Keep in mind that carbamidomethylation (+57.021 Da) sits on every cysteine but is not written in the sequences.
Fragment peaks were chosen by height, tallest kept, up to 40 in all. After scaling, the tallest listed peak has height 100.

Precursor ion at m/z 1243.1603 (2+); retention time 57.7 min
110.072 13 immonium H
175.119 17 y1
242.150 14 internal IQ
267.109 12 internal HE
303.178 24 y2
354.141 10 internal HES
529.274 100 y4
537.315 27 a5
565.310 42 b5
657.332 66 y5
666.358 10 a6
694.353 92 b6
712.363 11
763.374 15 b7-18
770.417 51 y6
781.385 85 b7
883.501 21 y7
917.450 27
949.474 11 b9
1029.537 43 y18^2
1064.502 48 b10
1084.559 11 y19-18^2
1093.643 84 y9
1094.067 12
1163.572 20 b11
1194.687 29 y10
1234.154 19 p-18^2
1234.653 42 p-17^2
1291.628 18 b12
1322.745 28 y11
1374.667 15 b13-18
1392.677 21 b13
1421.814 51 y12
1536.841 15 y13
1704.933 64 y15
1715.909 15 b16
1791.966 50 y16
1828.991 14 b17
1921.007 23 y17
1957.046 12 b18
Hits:
#1 SVIQHESPADVQTPLIIQPEQR (high)
Elemental formula: C108H177N31O36; Calculated monoisotopic mass: 2484.2973 Da; Precursor mass error: +3.5 ppm; Share of listed intensity explained: 96%; Bond coverage: 15 of 21; Source protein: Dual E2 ubiquitin-conjugating enzyme/E3 ubiquitin-protein ligase BIRC6 (BIRC6, Q9NR09); Position in protein: 797-818; Taxon: Homo sapiens; Order not shown by the fragments: S1-Q4, P8-A9, P14-L15, P19-E20

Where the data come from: The sample derives from Homo sapiens. The fragmentation method was HCD.